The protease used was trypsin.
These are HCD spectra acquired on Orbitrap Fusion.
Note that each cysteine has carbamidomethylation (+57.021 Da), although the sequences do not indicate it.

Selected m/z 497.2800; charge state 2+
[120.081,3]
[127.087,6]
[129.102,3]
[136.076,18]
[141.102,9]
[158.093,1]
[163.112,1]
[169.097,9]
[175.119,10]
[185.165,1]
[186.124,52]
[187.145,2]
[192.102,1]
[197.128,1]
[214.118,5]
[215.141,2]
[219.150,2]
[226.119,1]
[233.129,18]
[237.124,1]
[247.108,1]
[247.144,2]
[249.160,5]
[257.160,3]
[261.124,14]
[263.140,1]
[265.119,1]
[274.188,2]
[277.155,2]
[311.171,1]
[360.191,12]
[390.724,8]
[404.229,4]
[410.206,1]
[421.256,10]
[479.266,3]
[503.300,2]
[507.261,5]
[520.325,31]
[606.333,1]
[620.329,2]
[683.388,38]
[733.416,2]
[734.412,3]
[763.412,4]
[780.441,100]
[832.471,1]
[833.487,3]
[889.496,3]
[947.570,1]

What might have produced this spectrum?
NVPYVFVR (0.99)

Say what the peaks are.
120.081 is immonium F, 136.076 is immonium Y, 158.093 is y1-NH3, 175.119 is y1, 186.124 is a2, 197.128 is int. VP, 214.118 is b2, 219.150 is int. VF-CO, 233.129 is int. PY-CO, 247.144 is int. VF, 257.160 is y2-NH3, 261.124 is int. PY, 263.140 is int. YV, 274.188 is y2, 311.171 is b3, 360.191 is int. VPY, 390.724 is y6++, 404.229 is y3-NH3, 410.206 is int. YVF, 421.256 is y3, 503.300 is y4-NH3, 507.261 is int. PYVF, 520.325 is y4, 606.333 is int. PYVFV, 683.388 is y5, 763.412 is y6-NH3, 780.441 is y6

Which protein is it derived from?
NHP2-like protein 1 (SNU13, P55769), residues 77 to 84.

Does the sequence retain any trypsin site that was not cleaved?
Zero.

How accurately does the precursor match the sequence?
The m/z calculates to 497.2795, so the error is +1.1 ppm.